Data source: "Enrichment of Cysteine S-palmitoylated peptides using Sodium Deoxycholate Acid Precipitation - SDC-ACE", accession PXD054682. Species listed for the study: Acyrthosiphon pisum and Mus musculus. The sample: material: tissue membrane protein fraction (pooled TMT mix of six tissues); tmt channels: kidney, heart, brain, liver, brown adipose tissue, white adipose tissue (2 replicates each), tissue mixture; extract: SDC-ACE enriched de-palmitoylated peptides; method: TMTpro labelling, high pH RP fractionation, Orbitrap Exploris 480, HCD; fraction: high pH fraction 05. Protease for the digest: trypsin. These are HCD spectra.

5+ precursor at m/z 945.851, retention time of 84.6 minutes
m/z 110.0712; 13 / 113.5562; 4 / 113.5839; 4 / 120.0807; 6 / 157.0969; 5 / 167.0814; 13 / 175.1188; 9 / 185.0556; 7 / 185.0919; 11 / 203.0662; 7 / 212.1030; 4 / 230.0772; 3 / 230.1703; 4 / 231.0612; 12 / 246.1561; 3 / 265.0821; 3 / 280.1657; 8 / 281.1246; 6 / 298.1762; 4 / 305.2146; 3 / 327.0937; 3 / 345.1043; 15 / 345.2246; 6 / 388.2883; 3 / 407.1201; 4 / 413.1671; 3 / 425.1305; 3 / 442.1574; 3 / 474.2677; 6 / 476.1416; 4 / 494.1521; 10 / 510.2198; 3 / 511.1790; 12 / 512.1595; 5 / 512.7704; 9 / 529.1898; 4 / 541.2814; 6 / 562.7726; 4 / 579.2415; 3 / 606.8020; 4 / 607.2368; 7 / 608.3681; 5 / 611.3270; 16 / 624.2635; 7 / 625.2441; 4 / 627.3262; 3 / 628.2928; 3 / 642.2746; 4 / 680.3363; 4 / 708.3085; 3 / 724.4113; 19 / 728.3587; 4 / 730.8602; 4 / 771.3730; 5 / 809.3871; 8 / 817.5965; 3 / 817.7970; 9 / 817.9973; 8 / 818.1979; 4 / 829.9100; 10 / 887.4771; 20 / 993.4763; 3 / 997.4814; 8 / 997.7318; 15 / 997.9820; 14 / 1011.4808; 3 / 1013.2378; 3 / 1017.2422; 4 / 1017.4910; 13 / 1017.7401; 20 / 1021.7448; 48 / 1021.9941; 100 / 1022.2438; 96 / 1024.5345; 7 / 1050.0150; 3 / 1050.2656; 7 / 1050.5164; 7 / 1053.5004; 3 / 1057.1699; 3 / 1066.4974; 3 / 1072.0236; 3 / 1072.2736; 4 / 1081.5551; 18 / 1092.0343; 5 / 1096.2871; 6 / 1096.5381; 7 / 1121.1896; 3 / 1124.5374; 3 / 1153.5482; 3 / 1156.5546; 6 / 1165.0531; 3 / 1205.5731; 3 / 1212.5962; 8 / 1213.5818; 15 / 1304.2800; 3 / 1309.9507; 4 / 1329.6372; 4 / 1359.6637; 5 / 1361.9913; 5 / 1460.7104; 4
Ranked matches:
* DDNPSLPPFERPEAEAMC(cam)TSFK(tmtpro)ENPTTFMGHYLHEVAR (almost certain)
PTMs: carbamidomethylation on C18 and a TMTpro tag on K22 | Chemical formula: C201[13C]7H311N53[15N]2O65S3 | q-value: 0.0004 | Protein: Albumin (Alb, P07724) | Organism: Mus musculus | Precursor neutral mass: 4724.219 Da
Assigned peaks: y7 at 887.4771; y6 at 724.4113; y9 at 1081.5551; y5 at 611.3270; b3 at 345.1043; immonium H at 110.0712; b2 at 231.0612; b5-H2O at 511.1790; y14++ at 829.9100; y1 at 175.1188; y8++ at 512.7704; int PSL-H2O at 280.1657; y10 at 1212.5962; b6-H2O at 624.2635; a2 at 203.0662; y8 at 1024.5345; y9++ at 541.2814; y4 at 474.2677; y3 at 345.2246; immonium F at 120.0807; b5-NH3 at 512.1595; y11 at 1359.6637; y32+++ at 1361.9913; y10++ at 606.8020; y31+++ at 1329.6372; y11++ at 680.3363; y12 at 1460.7104; b5 at 529.1898; b6 at 642.2746; y12++ at 730.8602; int PSL at 298.1762; b6-NH3 at 625.2441; b4-NH3 at 425.1305; int PPFER at 627.3262; b4 at 442.1574; b3-H2O at 327.0937; tag ion at 305.2146; y2 at 246.1561